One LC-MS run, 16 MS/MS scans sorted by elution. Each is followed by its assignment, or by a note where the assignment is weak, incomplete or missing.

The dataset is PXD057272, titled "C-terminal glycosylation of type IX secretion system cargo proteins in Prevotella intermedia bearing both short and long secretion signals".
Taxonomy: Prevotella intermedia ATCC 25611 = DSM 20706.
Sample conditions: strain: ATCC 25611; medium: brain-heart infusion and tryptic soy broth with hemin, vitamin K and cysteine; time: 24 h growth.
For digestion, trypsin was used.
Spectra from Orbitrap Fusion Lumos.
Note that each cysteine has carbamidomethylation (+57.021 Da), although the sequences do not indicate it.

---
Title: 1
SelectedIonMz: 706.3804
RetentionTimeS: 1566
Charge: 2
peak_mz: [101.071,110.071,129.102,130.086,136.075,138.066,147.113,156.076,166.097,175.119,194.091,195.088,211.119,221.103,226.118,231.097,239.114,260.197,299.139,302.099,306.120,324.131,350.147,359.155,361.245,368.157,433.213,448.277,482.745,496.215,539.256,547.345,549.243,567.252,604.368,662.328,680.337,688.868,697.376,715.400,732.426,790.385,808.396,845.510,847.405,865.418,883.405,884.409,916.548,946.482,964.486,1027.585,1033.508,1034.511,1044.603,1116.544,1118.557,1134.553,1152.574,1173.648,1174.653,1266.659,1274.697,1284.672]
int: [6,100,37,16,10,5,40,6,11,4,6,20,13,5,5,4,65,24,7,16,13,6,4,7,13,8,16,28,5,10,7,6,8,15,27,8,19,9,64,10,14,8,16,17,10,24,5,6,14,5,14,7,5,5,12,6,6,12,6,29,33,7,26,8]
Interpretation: HTEQALQGVSTLK, probability 99%
Peak assignments: 147.113 = y(1) | 260.197 = y(2) | 361.245 = y(3) | 448.277 = y(4) | 547.345 = y(5) | 604.368 = y(6) | 732.426 = y(7) | 845.510 = y(8) | 916.548 = y(9) | 1044.603 = y(10) | 1173.648 = y(11) | 1274.697 = y(12) | 239.114 = b(2) | 368.157 = b(3) | 496.215 = b(4) | 567.252 = b(5) | 680.337 = b(6) | 808.396 = b(7) | 865.418 = b(8) | 433.213 = b(8)²⁺ | 964.486 = b(9) | 482.745 = b(9)²⁺ | 1152.574 = b(11) | 129.102 = y(1)-H2O | 130.086 = y(1)-NH3 | 715.400 = y(7)-NH3 | 1027.585 = y(10)-NH3 | 221.103 = b(2)-H2O | 350.147 = b(3)-H2O | 549.243 = b(5)-H2O | 662.328 = b(6)-H2O | 790.385 = b(7)-H2O | 847.405 = b(8)-H2O | 946.482 = b(9)-H2O | 1033.508 = b(10)-H2O | 1134.553 = b(11)-H2O | 211.119 = a(2) | 539.256 = a(5) | 697.376 = prec-H2O²⁺ | 231.097 = int(TE) | 359.155 = int(TEQ) | 101.071 = Imm-Q | 110.071 = Imm-H | 1034.511 = b(10)-H2O+i | 1174.653 = y(11)+i

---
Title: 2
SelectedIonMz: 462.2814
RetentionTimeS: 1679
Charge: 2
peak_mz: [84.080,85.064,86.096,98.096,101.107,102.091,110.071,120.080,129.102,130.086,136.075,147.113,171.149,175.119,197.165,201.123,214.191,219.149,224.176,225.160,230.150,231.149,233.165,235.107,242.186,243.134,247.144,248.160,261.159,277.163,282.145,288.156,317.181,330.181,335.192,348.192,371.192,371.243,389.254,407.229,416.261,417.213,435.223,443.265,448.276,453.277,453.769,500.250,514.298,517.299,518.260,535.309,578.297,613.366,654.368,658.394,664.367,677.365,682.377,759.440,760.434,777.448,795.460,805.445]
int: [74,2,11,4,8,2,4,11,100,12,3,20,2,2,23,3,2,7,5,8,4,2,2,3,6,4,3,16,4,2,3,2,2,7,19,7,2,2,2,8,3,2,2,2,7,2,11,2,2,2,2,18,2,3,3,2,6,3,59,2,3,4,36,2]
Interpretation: KLFSLSTK, probability 99%
Peak assignments: 147.113 = y(1) | 248.160 = y(2) | 335.192 = y(3) | 448.276 = y(4) | 535.309 = y(5) | 682.377 = y(6) | 795.460 = y(7) | 242.186 = b(2) | 389.254 = b(3) | 777.448 = b(7) | 129.102 = y(1)-H2O | 130.086 = y(1)-NH3 | 230.150 = y(2)-H2O | 317.181 = y(3)-H2O | 517.299 = y(5)-H2O | 664.367 = y(6)-H2O | 224.176 = b(2)-H2O | 225.160 = b(2)-NH3 | 371.243 = b(3)-H2O | 658.394 = b(6)-H2O | 759.440 = b(7)-H2O | 101.107 = a(1) | 214.191 = a(2) | 453.277 = prec-H2O²⁺ | 453.769 = prec-NH3²⁺ | 201.123 = int(SL) | 233.165 = int(LF-CO) | 235.107 = int(FS) | 261.159 = int(LF) | 288.156 = int(SLS) | 330.181 = int(LFS-H2O) | 348.192 = int(LFS) | 435.223 = int(FSLS) | 84.080 = Imm-K-NH3 | 86.096 = Imm-L/I | 120.080 = Imm-F

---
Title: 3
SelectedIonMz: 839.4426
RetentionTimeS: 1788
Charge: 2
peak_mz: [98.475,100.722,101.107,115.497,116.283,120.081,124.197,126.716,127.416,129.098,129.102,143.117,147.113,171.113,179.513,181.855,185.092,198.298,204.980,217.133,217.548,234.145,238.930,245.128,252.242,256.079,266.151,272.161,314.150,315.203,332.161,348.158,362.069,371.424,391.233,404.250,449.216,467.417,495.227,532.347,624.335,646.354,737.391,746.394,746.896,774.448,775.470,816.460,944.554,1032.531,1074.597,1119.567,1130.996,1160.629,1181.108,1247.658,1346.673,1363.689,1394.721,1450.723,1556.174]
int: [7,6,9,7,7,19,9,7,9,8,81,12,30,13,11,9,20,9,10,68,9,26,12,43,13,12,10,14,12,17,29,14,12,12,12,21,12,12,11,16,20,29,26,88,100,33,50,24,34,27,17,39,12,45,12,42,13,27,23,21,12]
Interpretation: KVSPFSSEGINQGLSK, probability 99%
Peak assignments: 147.113 = y(1) | 234.145 = y(2) | 404.250 = y(4) | 816.460 = y(8) | 1119.567 = y(11) | 1363.689 = y(13) | 1450.723 = y(14) | 315.203 = b(3) | 646.354 = b(6) | 1032.531 = b(10) | 129.102 = y(1)-H2O | 1346.673 = y(13)-NH3 | 101.107 = a(1) | 314.150 = int(SPF-H2O) | 332.161 = int(SPF) | 120.081 = Imm-F

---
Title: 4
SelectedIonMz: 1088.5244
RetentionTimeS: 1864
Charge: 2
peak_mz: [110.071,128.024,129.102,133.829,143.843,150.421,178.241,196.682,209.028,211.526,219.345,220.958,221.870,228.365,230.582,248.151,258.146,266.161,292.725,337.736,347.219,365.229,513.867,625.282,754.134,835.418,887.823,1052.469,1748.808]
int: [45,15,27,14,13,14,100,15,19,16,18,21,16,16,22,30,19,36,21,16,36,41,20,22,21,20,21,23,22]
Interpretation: HKVPTDM(ox)VSIGCPIAYDEK, probability 90%
Peak assignments: 625.282 = y(5) | 835.418 = y(7) | 1052.469 = y(9) | 266.161 = b(2) | 365.229 = b(3) | 129.102 = y(1)-H2O | 258.146 = y(2)-H2O | 248.151 = b(2)-H2O | 347.219 = b(3)-H2O | 110.071 = Imm-H

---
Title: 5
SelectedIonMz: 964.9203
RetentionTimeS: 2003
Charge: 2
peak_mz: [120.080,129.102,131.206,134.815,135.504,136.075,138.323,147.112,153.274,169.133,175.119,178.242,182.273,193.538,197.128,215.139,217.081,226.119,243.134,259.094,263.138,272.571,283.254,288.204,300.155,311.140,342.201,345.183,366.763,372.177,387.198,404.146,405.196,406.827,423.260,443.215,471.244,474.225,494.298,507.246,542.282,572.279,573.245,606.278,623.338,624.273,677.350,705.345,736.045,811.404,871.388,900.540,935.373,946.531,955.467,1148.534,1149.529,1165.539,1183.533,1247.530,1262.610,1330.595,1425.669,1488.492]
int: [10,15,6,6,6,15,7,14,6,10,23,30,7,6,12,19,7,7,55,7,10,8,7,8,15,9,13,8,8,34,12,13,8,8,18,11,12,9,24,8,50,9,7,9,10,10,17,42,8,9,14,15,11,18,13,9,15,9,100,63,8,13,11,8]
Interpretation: IEEYFPSQSM(ox)EANPDR, probability 90%
Peak assignments: 175.119 = y(1) | 387.198 = y(3) | 572.279 = y(5) | 1247.530 = y(11) | 624.273 = y(11)²⁺ | 243.134 = b(2) | 372.177 = b(3) | 871.388 = y(8)-CH4SO | 1183.533 = y(11)-CH4SO | 1330.595 = y(12)-CH4SO | 215.139 = a(2) | 120.080 = Imm-F | 136.075 = Imm-Y

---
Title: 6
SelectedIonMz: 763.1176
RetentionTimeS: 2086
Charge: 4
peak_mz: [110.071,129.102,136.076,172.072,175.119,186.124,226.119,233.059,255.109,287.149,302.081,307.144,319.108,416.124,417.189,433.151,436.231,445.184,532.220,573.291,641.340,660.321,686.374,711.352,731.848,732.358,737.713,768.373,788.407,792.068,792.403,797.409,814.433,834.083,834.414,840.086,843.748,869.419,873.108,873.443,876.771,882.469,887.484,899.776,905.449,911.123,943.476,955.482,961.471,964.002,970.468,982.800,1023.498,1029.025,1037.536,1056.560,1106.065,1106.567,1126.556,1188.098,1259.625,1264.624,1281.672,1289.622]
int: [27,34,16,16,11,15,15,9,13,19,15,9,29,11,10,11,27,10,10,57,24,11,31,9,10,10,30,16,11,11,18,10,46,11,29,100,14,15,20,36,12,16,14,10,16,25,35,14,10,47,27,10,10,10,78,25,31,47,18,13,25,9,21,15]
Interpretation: NGM(ox)NVGSYHFYRPQTPQLEQLHNFR, probability 99%
Peak assignments: 175.119 = y(1) | 436.231 = y(3) | 573.291 = y(4) | 287.149 = y(4)²⁺ | 686.374 = y(5) | 814.433 = y(6) | 943.476 = y(7) | 1056.560 = y(8) | 1281.672 = y(10) | 641.340 = y(10)²⁺ | 882.469 = y(14)²⁺ | 964.002 = y(15)²⁺ | 1037.536 = y(16)²⁺ | 1106.065 = y(17)²⁺ | 737.713 = y(17)³⁺ | 792.068 = y(18)³⁺ | 1259.625 = y(20)²⁺ | 840.086 = y(20)³⁺ | 873.108 = y(21)³⁺ | 911.123 = y(22)³⁺ | 172.072 = b(2) | 319.108 = b(3) | 433.151 = b(4) | 532.220 = b(5) | 797.409 = y(6)-NH3 | 955.482 = y(15)-NH3²⁺ | 1029.025 = y(16)-NH3²⁺ | 255.109 = b(3)-CH4SO | 302.081 = b(3)-NH3 | 416.124 = b(4)-NH3 | 226.119 = int(PQ) | 445.184 = int(GSYH) | 110.071 = Imm-H | 136.076 = Imm-Y | 792.403 = y(18)³⁺+i | 873.443 = y(21)³⁺+i | 1106.567 = y(17)²⁺+i
Another precursor seems to contribute: KIESSDKPIYGVTTGFGSLCK (3+), giving 307.144 = y(2) | 660.321 = b(6) | 711.352 = y(6) | 768.373 = y(7) | 869.419 = y(8) | 970.468 = y(9) | 1126.556 = y(11) | 1289.622 = y(12)

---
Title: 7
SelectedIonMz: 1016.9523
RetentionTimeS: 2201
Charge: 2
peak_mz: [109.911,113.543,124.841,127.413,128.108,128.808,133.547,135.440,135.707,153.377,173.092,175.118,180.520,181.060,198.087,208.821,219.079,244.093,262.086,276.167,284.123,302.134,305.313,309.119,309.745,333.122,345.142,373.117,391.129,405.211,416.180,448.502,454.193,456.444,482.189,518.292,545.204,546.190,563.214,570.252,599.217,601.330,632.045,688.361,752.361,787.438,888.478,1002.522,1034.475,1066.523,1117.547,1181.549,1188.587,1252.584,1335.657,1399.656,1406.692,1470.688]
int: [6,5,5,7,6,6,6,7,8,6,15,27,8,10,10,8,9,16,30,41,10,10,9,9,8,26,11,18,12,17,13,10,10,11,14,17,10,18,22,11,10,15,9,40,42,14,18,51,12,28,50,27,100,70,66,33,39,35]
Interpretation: ATENM(ox)AFADNTVSM(ox)LETR, probability 99%
Peak assignments: 175.118 = y(1) | 276.167 = y(2) | 405.211 = y(3) | 518.292 = y(4) | 752.361 = y(6) | 1066.523 = y(9) | 1181.549 = y(10) | 1252.584 = y(11) | 1399.656 = y(12) | 1470.688 = y(13) | 173.092 = b(2) | 302.134 = b(3) | 416.180 = b(4) | 563.214 = b(5) | 601.330 = y(5)-CH4SO | 688.361 = y(6)-CH4SO | 888.478 = y(8)-CH4SO | 1002.522 = y(9)-CH4SO | 1117.547 = y(10)-CH4SO | 1188.587 = y(11)-CH4SO | 1335.657 = y(12)-CH4SO | 1406.692 = y(13)-CH4SO | 284.123 = b(3)-H2O | 545.204 = b(5)-H2O | 546.190 = b(5)-NH3 | 570.252 = b(6)-CH4SO | 333.122 = int(NM(ox)A) | 345.142 = int(TEN) | 373.117 = int(ENM(ox)-H2O) | 391.129 = int(ENM(ox))

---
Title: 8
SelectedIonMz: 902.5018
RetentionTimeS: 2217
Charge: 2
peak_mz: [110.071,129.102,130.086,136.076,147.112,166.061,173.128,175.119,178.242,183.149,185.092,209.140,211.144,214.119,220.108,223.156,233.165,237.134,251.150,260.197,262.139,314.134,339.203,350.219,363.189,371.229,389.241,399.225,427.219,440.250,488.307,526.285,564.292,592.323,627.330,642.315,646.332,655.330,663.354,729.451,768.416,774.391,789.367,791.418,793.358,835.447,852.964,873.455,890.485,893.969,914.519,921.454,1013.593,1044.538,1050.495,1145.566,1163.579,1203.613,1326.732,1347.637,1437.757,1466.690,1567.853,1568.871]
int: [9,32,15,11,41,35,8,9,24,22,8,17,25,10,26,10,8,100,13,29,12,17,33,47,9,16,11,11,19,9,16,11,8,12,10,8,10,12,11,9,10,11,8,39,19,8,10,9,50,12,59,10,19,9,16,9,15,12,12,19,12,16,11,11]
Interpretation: VHLQNAQVPSEIVELK, probability 99%
Peak assignments: 147.112 = y(1) | 260.197 = y(2) | 389.241 = y(3) | 488.307 = y(4) | 914.519 = y(8) | 1013.593 = y(9) | 1326.732 = y(12) | 1567.853 = y(14) | 852.964 = y(15)²⁺ | 237.134 = b(2) | 350.219 = b(3) | 592.323 = b(5) | 663.354 = b(6) | 791.418 = b(7) | 890.485 = b(8) | 1203.613 = b(11) | 129.102 = y(1)-H2O | 130.086 = y(1)-NH3 | 371.229 = y(3)-H2O | 1437.757 = y(13)-NH3 | 646.332 = b(6)-NH3 | 774.391 = b(7)-NH3 | 873.455 = b(8)-NH3 | 209.140 = a(2) | 185.092 = int(PS) | 223.156 = int(HL-CO) | 251.150 = int(HL) | 314.134 = int(PSE) | 427.219 = int(PSEI) | 526.285 = int(PSEIV) | 655.330 = int(PSEIVE) | 110.071 = Imm-H

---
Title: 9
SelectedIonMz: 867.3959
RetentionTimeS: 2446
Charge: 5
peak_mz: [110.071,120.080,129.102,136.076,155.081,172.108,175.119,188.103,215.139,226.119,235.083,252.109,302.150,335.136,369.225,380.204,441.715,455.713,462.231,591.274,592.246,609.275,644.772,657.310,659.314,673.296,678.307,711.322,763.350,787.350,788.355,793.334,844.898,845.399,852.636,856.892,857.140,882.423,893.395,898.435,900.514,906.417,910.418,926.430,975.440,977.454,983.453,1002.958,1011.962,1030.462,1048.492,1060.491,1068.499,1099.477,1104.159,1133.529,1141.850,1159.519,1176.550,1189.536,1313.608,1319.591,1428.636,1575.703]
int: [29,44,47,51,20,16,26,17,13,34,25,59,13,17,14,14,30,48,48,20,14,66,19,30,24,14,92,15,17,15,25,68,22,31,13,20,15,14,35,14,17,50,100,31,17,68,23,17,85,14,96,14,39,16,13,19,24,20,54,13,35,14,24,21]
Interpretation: NHKNDPGFPQM(ox)DGKLDEEELGNYLFDHQAALDSEGTER, probability 99%
Peak assignments: 175.119 = y(1) | 462.231 = y(4) | 591.274 = y(5) | 678.307 = y(6) | 793.334 = y(7) | 906.417 = y(8) | 977.454 = y(9) | 1048.492 = y(10) | 1176.550 = y(11) | 1313.608 = y(12) | 657.310 = y(12)²⁺ | 1428.636 = y(13) | 1575.703 = y(14) | 788.355 = y(14)²⁺ | 844.898 = y(15)²⁺ | 926.430 = y(16)²⁺ | 983.453 = y(17)²⁺ | 1011.962 = y(18)²⁺ | 1068.499 = y(19)²⁺ | 1319.591 = y(23)²⁺ | 1141.850 = y(30)³⁺ | 252.109 = b(2) | 380.204 = b(3) | 609.275 = b(5) | 763.350 = b(7) | 910.418 = b(8) | 455.713 = b(8)²⁺ | 1099.477 = b(19)²⁺ | 1159.519 = y(11)-NH3 | 1002.958 = y(18)-H2O²⁺ | 235.083 = b(2)-NH3 | 592.246 = b(5)-NH3 | 893.395 = b(8)-NH3 | 882.423 = a(8) | 155.081 = int(PG) | 226.119 = int(PQ) | 302.150 = int(PGF) | 335.136 = int(GNY) | 673.296 = int(PQM(ox)DGK) | 110.071 = Imm-H | 120.080 = Imm-F | 136.076 = Imm-Y | 845.399 = y(15)²⁺+i

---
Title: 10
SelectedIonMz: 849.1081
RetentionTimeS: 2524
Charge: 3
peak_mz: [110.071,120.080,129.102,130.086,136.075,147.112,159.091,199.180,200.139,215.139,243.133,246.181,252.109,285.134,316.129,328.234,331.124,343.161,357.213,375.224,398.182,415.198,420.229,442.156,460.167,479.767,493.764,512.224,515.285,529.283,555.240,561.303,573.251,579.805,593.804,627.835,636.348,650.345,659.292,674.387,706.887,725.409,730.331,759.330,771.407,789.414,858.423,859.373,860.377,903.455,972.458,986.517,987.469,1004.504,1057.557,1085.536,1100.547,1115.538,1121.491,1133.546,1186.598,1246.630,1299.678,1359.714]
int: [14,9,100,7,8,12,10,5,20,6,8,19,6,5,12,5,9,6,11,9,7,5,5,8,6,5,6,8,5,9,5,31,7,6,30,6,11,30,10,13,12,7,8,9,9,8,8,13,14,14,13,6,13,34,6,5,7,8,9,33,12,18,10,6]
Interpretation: AKKPYHNFAELLETNDIWEVK, probability 99%
Peak assignments: 147.112 = y(1) | 246.181 = y(2) | 375.224 = y(3) | 561.303 = y(4) | 674.387 = y(5) | 789.414 = y(6) | 903.455 = y(7) | 1004.504 = y(8) | 1133.546 = y(9) | 1246.630 = y(10) | 1359.714 = y(11) | 200.139 = b(2) | 328.234 = b(3) | 725.409 = b(6) | 420.229 = b(7)²⁺ | 986.517 = b(8) | 493.764 = b(8)²⁺ | 1057.557 = b(9) | 529.283 = b(9)²⁺ | 1186.598 = b(10) | 593.804 = b(10)²⁺ | 1299.678 = b(11) | 650.345 = b(11)²⁺ | 706.887 = b(12)²⁺ | 771.407 = b(13)²⁺ | 129.102 = y(1)-H2O | 130.086 = y(1)-NH3 | 357.213 = y(3)-H2O | 987.469 = y(8)-NH3 | 1115.538 = y(9)-H2O | 1100.547 = y(18)-H2O²⁺ | 215.139 = int(EL-CO) | 243.133 = int(EL) | 252.109 = int(HN) | 316.129 = int(WE) | 331.124 = int(TND) | 343.161 = int(NDI) | 398.182 = int(PYH) | 415.198 = int(DIW) | 460.167 = int(ETND) | 512.224 = int(PYHN) | 659.292 = int(PYHNF) | 730.331 = int(PYHNFA) | 110.071 = Imm-H | 120.080 = Imm-F | 136.075 = Imm-Y | 159.091 = Imm-W

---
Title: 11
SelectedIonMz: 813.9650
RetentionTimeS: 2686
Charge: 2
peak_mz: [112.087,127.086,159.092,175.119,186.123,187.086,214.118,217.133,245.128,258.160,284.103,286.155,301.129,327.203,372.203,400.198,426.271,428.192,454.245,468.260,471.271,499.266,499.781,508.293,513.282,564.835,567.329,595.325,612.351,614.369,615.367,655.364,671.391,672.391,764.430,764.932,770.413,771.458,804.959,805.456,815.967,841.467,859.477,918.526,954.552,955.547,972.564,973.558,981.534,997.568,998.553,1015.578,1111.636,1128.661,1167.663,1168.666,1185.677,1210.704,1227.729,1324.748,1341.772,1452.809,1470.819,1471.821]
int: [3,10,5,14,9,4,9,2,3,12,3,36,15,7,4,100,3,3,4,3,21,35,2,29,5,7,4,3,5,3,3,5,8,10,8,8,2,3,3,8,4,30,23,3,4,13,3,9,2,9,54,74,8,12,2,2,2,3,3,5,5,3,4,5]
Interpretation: unidentified

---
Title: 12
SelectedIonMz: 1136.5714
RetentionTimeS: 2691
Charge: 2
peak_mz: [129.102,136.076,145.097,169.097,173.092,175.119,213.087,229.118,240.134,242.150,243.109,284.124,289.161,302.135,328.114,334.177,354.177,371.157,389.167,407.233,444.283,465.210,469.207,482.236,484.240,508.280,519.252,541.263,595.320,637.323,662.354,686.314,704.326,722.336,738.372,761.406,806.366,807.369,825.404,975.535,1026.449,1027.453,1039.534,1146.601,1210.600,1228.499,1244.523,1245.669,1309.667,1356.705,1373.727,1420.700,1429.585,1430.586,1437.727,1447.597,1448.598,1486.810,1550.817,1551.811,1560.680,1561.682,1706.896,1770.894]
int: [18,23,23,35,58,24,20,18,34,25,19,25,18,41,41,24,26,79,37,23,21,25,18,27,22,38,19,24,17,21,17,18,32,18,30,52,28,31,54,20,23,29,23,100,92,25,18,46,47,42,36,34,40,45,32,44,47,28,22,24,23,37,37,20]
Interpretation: TAESIGYIQVGNTLSTETM(ox)LK, probability 99%
Peak assignments: 407.233 = y(3) | 508.280 = y(4) | 637.323 = y(5) | 738.372 = y(6) | 825.404 = y(7) | 1039.534 = y(9) | 1210.600 = y(11) | 1309.667 = y(12) | 1437.727 = y(13) | 1550.817 = y(14) | 1770.894 = y(16) | 173.092 = b(2) | 302.135 = b(3) | 389.167 = b(4) | 722.336 = b(7) | 129.102 = y(1)-H2O | 444.283 = y(4)-CH4SO | 761.406 = y(7)-CH4SO | 975.535 = y(9)-CH4SO | 1146.601 = y(11)-CH4SO | 1245.669 = y(12)-CH4SO | 1373.727 = y(13)-CH4SO | 1420.700 = y(13)-NH3 | 1486.810 = y(14)-CH4SO | 1706.896 = y(16)-CH4SO | 284.124 = b(3)-H2O | 371.157 = b(4)-H2O | 484.240 = b(5)-H2O | 541.263 = b(6)-H2O | 704.326 = b(7)-H2O | 145.097 = a(2) | 334.177 = int(IGY) | 136.076 = Imm-Y | 1551.811 = y(14)+i

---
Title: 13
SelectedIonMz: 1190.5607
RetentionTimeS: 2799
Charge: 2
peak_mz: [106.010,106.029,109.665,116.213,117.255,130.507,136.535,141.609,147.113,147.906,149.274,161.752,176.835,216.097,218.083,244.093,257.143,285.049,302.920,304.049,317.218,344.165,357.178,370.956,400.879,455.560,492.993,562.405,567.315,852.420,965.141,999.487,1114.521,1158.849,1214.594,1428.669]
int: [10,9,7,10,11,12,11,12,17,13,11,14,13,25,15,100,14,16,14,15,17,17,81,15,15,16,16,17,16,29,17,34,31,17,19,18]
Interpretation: NEILTM(ox)YANTVDFGNNSYGIK, probability 90%
Peak assignments: 147.113 = y(1) | 317.218 = y(3) | 567.315 = y(5) | 852.420 = y(8) | 999.487 = y(9) | 1114.521 = y(10) | 1428.669 = y(13) | 244.093 = b(2) | 357.178 = b(3) | 216.097 = a(2)

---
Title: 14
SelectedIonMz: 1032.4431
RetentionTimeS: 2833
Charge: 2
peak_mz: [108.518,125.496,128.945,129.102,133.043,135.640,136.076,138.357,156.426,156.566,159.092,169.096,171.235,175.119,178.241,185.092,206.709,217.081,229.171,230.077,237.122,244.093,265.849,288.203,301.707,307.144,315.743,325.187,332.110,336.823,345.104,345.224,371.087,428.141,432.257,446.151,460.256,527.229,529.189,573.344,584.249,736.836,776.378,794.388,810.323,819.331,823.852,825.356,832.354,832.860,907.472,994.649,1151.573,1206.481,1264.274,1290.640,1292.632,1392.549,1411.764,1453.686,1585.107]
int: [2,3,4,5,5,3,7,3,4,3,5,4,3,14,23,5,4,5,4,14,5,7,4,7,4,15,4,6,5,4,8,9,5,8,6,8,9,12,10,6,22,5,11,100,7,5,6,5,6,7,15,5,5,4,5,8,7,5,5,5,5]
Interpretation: NDDTTYGM(ox)GWLPLGGYCK, probability 90%
Peak assignments: 307.144 = y(2) | 527.229 = y(4) | 584.249 = y(5) | 794.388 = y(7) | 907.472 = y(8) | 230.077 = b(2) | 345.104 = b(3) | 446.151 = b(4) | 129.102 = y(1)-H2O | 1290.640 = y(12)-CH4SO | 1453.686 = y(13)-CH4SO | 428.141 = b(4)-H2O | 529.189 = b(5)-H2O | 217.081 = int(DT) | 325.187 = int(PLGG) | 332.110 = int(DDT) | 133.043 = Imm-C(cam) | 136.076 = Imm-Y | 159.092 = Imm-W

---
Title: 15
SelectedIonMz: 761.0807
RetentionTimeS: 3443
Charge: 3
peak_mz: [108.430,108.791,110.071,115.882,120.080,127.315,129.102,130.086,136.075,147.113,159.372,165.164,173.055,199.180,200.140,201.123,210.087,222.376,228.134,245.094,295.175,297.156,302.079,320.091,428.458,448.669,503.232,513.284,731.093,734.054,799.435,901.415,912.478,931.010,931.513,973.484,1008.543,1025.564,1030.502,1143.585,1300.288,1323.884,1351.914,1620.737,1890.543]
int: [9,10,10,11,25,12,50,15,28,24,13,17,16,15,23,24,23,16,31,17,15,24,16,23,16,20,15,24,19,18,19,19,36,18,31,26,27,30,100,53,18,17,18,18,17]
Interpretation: NLLDKVDNLIIGGGMGYTFIK, probability 90%
Peak assignments: 147.113 = y(1) | 973.484 = y(9) | 1030.502 = y(10) | 1143.585 = y(11) | 228.134 = b(2) | 912.478 = b(8) | 1025.564 = b(9) | 513.284 = b(9)²⁺ | 129.102 = y(1)-H2O | 130.086 = y(1)-NH3 | 1008.543 = b(9)-NH3 | 200.140 = a(2) | 120.080 = Imm-F | 136.075 = Imm-Y

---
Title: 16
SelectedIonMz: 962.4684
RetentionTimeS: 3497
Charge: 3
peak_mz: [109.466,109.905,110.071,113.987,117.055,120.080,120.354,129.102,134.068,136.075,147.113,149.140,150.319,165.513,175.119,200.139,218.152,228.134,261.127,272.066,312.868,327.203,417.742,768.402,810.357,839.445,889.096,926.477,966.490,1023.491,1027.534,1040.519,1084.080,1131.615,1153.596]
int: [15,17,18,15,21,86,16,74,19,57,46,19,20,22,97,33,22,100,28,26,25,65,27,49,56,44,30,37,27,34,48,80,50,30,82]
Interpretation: LNVLM(ox)GEKDEETEDILNSAFAFLDR, probability 90%
Peak assignments: 175.119 = y(1) | 768.402 = y(6) | 839.445 = y(7) | 926.477 = y(8) | 1040.519 = y(9) | 1153.596 = y(10) | 228.134 = b(2) | 327.203 = b(3) | 810.357 = b(14)²⁺ | 1023.491 = y(9)-NH3 | 200.139 = a(2) | 261.127 = int(LM(ox)) | 120.080 = Imm-F